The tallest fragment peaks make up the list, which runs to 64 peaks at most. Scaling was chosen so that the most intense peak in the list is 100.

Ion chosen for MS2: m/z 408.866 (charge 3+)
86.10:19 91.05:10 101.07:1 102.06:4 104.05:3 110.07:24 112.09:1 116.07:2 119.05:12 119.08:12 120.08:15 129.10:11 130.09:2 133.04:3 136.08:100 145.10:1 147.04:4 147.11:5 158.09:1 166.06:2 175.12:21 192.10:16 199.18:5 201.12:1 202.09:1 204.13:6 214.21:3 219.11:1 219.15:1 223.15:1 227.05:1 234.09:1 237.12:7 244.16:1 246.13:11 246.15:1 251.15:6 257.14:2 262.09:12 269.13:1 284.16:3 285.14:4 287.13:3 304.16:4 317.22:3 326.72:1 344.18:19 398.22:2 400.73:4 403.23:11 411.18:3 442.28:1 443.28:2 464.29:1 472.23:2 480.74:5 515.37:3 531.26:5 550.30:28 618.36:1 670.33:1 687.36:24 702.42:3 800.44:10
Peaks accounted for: 136.08 -> Imm-Y, 550.30 -> y4, 110.07 -> Imm-H, 687.36 -> y5, 175.12 -> y1, 86.10 -> Imm-L/I, 344.18 -> y5(2+), 120.08 -> Imm-F, 262.09 -> int TC(cam), 403.23 -> y3, 800.44 -> y6, 237.12 -> a2, 251.15 -> int LH, 480.74 -> y7(2+), 531.26 -> y8(2+), 285.14 -> int HF, 304.16 -> y2, 102.06 -> Imm-E, 400.73 -> y6(2+), 133.04 -> Imm-C(cam), 411.18 -> int C(cam)LH, 287.13 -> y2-17, 257.14 -> int HF-28, 472.23 -> y7-17(2+), 398.22 -> int LHF, 112.09 -> Imm-R-17, 158.09 -> y1-17, 234.09 -> int TC(cam)-28, 223.15 -> int LH-28, 670.33 -> y5-17
Candidate peptides:
* YTC(cam)LHFVER: 99%
Elemental formula: C55H81N15O15S
Theoretical neutral mass: 1223.5757 Da
Share of listed intensity explained: 72%
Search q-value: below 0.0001

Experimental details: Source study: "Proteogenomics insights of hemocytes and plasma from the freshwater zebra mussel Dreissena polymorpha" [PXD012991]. Origin (species): Dreissena polymorpha. Proteins were subjected to digestion with trypsin. Measurements were performed with Q Exactive as the instrument.